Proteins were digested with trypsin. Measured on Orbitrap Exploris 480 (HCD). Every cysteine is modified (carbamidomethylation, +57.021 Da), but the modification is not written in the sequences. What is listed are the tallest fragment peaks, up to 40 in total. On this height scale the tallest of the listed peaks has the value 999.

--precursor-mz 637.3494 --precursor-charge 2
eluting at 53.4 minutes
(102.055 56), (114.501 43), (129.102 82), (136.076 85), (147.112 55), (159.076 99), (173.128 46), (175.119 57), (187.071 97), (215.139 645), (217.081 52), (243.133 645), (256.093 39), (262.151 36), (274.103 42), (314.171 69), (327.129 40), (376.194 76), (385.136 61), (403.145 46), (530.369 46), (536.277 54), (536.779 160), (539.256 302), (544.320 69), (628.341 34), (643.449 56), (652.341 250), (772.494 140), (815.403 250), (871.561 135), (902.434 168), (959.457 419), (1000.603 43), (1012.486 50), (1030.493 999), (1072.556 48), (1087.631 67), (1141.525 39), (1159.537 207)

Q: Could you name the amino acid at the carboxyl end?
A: K, lysine.

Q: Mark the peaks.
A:
102.055  immonium E
129.102  y_1-H2O
147.112  y_1
159.076  a_2
187.071  b_2
256.093  b_3-H2O
274.103  b_3
385.136  b_4-H2O
403.145  b_4
530.369  y_5
544.320  y_10²⁺
628.341  precursor-H2O²⁺
643.449  y_6
772.494  y_7
871.561  y_8
1000.603  y_9
1087.631  y_10

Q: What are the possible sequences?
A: DASEVEIAALKK [0.90]
Another precursor seems to contribute: IEAGSYIYNSR, charge 2, m/z 636.81; its peaks: y_1 175.119, b_2 243.133, y_2 262.151, b_3 314.171, y_3 376.194, y_4 539.256, y_5 652.341, y_6 815.403, y_7 902.434, y_8 959.457, y_9 1030.493, y_10 1159.537